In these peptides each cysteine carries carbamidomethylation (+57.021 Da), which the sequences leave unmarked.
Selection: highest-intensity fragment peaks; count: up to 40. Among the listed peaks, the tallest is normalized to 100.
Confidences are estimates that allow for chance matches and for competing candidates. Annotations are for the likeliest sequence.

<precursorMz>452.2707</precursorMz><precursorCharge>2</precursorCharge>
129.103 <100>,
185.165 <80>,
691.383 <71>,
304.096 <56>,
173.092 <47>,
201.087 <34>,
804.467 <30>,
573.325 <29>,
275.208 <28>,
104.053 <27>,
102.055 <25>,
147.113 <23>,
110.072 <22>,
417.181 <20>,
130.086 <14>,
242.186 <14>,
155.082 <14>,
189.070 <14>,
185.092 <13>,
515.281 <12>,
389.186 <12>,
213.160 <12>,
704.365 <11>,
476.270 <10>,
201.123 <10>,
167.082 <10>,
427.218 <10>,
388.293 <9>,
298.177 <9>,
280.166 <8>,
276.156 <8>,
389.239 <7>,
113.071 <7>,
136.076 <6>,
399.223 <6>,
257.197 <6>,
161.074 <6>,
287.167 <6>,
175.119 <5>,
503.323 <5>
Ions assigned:
147.113: y1 +K
275.208: y2 +K
388.293: y3 +L
503.323: y4 +D
691.383: y6 +GM
804.467: y7 +L
213.160: b2 +VL
129.103: y1-H2O
130.086: y1-NH3
257.197: y2-H2O
185.165: a2
242.186: a3
304.096: internal GMD
417.181: internal LGMD
104.053: immonium M
Proposed peptides:
* VLGMDLKK (confidence 0.99)
Intensity explained: 59%
Cleavages seen: 6 of 7
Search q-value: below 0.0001
Protein match: Glutamate dehydrogenase (gluD, A0A0B7GUB4)
Residues: 205-212
Order taken from the database: G3-M4
Another precursor seems to contribute: AEMPSLEK, 2+, precursor 452.73. Ions: b2 201.087, y2 276.156, y3 389.239, y4 476.270, y5 573.325, y6 704.365

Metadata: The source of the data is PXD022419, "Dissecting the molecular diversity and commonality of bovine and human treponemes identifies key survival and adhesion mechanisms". Experimental condition: material: cell pellet. Protease used: trypsin. Mass spectrometer used: Q Exactive.